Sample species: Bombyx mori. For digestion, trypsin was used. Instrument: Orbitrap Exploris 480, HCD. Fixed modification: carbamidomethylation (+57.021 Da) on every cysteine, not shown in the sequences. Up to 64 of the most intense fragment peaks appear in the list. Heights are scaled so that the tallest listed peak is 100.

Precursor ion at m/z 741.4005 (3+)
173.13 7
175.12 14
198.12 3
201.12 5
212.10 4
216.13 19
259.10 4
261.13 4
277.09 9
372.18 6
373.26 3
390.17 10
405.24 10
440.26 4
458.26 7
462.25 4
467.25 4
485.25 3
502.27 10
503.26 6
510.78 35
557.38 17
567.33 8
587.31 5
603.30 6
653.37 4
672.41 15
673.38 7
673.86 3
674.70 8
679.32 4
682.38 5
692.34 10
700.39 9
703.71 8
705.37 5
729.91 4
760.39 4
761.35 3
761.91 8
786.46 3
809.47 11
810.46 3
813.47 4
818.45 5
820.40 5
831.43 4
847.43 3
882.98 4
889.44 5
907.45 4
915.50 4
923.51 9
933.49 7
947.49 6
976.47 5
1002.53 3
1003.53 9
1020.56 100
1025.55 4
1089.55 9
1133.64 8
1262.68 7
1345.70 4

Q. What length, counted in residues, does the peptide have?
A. Its length is 19 residues.

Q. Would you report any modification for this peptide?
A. Yes, the following: oxidation on M8.

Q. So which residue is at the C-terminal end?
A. Arginine [R].

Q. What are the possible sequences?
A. ISKEELLM[+15.9949]EIPNHDALVVR
Probability correct: 0.99

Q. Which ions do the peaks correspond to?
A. 1020.56 -> y9+; 510.78 -> y9++; 216.13 -> internal SK; 557.38 -> y5+; 672.41 -> y6+; 175.12 -> y1+; 809.47 -> y7+; 390.17 -> internal LM[+15.9949]E; 502.27 -> y9-NH3++; 405.24 -> y7++; 1003.53 -> y9-NH3+; 1089.55 -> b9+; 923.51 -> y8+; 700.39 -> b6+; 277.09 -> internal M[+15.9949]E; 1133.64 -> y10+; 674.70 -> y17+++; 567.33 -> y10++; 761.91 -> y13++; 703.71 -> y18+++; 1262.68 -> y11+; 458.26 -> b4+; 173.13 -> a2+; 947.49 -> y16++; 372.18 -> internal EEL; 503.26 -> internal ELLM[+15.9949]; 818.45 -> y14++; 705.37 -> y12++; 587.31 -> b5+; 201.12 -> b2+; 682.38 -> b6-H2O+; 915.50 -> y16-CH4SO++; 212.10 -> internal PN; 440.26 -> b4-H2O+; 813.47 -> b7+; 259.10 -> internal EE; 1025.55 -> b9-CH4SO+; 882.98 -> y15++; 261.13 -> internal LM[+15.9949]; 462.25 -> y8++; 373.26 -> y3+; 198.12 -> internal SK-H2O